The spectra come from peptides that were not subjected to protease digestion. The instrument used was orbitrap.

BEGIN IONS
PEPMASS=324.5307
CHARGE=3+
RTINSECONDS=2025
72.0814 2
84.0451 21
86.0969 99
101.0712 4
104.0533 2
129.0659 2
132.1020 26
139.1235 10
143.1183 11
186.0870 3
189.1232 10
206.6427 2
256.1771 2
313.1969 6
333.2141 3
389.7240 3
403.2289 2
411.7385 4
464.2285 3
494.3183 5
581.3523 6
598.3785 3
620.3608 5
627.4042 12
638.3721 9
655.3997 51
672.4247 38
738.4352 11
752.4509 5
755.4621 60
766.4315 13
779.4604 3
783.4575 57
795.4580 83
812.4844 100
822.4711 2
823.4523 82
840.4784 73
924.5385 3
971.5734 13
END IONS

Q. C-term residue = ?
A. Residue: leucine or isoleucine (L/I).

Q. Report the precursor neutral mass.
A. That works out to 970.570 Da: (m/z − 1.00728) × 3.

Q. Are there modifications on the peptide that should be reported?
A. Negative.

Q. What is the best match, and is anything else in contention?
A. RVRVSGQGL
Probability: 0.99

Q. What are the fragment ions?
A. imm V at 72.0814, imm Q-NH3 at 84.0451, imm L/I at 86.0969, imm Q at 101.0712, y1+ at 132.1020, internal GQ at 186.0870, y2+ at 189.1232, b3++ at 206.6427, b2+ at 256.1771, b8-H2O++ at 411.7385, b4-NH3+ at 494.3183, b5-NH3+ at 581.3523, b5+ at 598.3785, a6+ at 627.4042, b6-NH3+ at 638.3721, b6+ at 655.3997, a7+ at 755.4621, b7-NH3+ at 766.4315, b7+ at 783.4575, a8+ at 812.4844, b8-H2O+ at 822.4711, b8-NH3+ at 823.4523, b8+ at 840.4784, p+ at 971.5734

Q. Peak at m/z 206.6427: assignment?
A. The ion b3++ accounts for m/z 206.6427: the first 3 residues (RVR), charge 2+.